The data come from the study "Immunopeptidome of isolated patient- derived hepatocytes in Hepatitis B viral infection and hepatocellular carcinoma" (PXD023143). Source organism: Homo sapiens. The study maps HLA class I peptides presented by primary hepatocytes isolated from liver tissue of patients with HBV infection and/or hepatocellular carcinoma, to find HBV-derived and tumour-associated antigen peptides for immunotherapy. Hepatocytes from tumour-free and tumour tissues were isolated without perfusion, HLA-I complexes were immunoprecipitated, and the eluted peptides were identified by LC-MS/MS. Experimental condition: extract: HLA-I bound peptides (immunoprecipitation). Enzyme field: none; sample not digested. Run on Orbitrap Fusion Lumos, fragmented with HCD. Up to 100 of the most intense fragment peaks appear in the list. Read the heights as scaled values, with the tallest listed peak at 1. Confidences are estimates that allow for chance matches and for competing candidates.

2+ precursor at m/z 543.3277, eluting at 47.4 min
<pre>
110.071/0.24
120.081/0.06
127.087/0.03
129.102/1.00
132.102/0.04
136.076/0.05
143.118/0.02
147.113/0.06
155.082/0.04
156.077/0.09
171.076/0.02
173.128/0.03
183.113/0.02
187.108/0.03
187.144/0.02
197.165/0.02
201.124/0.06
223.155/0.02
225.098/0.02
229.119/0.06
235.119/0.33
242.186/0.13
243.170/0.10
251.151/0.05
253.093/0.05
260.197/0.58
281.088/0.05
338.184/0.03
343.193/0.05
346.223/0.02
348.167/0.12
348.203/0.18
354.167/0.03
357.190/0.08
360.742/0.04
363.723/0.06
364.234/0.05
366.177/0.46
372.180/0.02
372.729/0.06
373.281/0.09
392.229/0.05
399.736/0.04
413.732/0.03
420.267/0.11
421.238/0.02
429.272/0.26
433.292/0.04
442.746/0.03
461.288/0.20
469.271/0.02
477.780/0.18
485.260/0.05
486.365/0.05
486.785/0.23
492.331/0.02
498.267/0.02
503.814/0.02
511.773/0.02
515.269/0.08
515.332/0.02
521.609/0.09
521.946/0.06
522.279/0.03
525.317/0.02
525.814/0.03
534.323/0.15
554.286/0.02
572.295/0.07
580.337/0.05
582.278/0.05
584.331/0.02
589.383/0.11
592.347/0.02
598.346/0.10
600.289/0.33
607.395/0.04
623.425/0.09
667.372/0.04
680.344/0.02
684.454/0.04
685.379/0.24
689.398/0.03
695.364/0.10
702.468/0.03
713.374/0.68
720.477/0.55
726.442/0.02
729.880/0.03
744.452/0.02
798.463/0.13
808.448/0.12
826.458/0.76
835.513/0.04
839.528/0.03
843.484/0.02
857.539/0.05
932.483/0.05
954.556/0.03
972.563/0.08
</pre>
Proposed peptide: LDHPHIIKL
Certainty: confident, 99%
Mods: none
Chemical formula: C51H84N14O12
Calculated monoisotopic mass: 1084.6393 Da
Precursor mass error: +1.4 ppm
Explained intensity: 71%
Cleavages seen: 8 of 8
Protein: Serine/threonine-protein kinase SIK2 (SIK2, Q9H0K1)
Fragment annotation: y1 (132.102), y2 (260.197), y3 (373.281), y4 (486.365), y5 (623.425), y6 (720.477), y6^2 (360.742), y7 (857.539), y7^2 (429.272), y8 (972.563), y8^2 (486.785), b2 (229.119), b3 (366.177), b5 (600.289), b6 (713.374), b6^2 (357.190), b7 (826.458), b7^2 (413.732), b8 (954.556), b8^2 (477.780), y2-H2O (242.186), y2-NH3 (243.170), b3-H2O (348.167), b5-H2O (582.278), b6-H2O (695.364), b7-H2O (808.448), b8-NH3^2 (469.271), a2 (201.124), a3 (338.184), a5 (572.295), a6 (685.379), a7 (798.463), parent-H2O^2 (534.323), int(HI-CO) (223.155), int(DH-CO) (225.098), int(HP) (235.119), int(HI) (251.151), int(DH) (253.093), int(PHI) (348.203), int(HII) (364.234), int(HPH) (372.180), int(PHII) (461.288), int(HPHI) (485.260), int(HIIK) (492.331), int(PHIIK) (589.383), immonium H (110.071)